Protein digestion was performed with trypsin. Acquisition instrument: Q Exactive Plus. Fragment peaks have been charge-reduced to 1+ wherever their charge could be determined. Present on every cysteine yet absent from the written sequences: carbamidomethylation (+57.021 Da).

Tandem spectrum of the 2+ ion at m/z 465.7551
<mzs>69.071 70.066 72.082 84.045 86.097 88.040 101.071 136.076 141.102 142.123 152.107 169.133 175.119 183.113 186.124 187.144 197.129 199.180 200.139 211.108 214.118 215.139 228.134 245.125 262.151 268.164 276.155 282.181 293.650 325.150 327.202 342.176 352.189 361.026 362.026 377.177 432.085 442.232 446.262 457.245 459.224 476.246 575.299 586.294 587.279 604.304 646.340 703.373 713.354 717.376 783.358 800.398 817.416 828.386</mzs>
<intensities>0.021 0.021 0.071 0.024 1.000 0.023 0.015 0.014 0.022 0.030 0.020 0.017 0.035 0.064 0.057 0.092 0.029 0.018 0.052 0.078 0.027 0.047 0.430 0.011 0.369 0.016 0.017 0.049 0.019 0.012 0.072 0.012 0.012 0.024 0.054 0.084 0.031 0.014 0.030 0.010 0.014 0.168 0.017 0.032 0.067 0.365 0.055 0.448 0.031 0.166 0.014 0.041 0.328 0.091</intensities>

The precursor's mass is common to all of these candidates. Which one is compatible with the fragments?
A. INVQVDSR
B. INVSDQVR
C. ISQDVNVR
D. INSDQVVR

A (INVQVDSR).

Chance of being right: 99%
Fragment assignments: 86.097 immonium L/I, 703.373 y(6), 228.134 b(2), 262.151 y(2), 604.304 y(5), 817.416 y(7), 476.246 y(4), 377.177 y(3), 211.108 b(2)-NH3, 327.202 b(3), 72.082 immonium V, 587.279 y(5)-NH3, 186.124 internal NV-CO, 200.139 a(2), 175.119 y(1), 586.294 y(5)-H2O, 214.118 internal NV, 84.045 immonium Q-NH3, 88.040 immonium D, 293.650 y(5)-H2O^2, 101.071 immonium Q, 459.224 y(4)-NH3, 442.232 internal VQVD, 342.176 internal NVQ, 352.189 y(6)^2, 245.125 y(2)-NH3, 457.245 prec-NH3^2